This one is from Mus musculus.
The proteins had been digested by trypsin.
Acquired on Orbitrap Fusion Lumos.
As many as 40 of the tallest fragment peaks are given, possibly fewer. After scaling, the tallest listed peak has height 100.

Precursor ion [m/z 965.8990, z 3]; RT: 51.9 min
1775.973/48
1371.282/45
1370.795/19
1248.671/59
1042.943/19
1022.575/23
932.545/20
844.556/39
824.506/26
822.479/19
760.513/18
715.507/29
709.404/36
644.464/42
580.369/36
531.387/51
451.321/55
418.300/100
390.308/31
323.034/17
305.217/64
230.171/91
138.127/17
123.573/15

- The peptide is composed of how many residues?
  It contains 17 residues.

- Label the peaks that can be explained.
  b1 at 418.300 | cleaved tag at 305.217 | y8 at 1248.671 | y1 at 451.321 | b2 at 531.387 | b3 at 644.464 | b5 at 844.556 | y2 at 580.369 | y3 at 709.404 | a1 at 390.308 | b4 at 715.507 | b9++ at 824.506 | y6 at 1022.575 | y4 at 822.479

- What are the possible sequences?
  [+304.2071]-LLLAELEK[+304.2071]EPEAEIEEK[+304.2071]
Confidence: 99%
Lower-ranked matches: n/a

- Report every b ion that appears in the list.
  b1, b2, b3, b4, b5 and b9.

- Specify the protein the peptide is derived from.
  Inositol hexakisphosphate and diphosphoinositol-pentakisphosphate kinase 1 (Ppip5k1, A2ARP1), residues 450 to 466.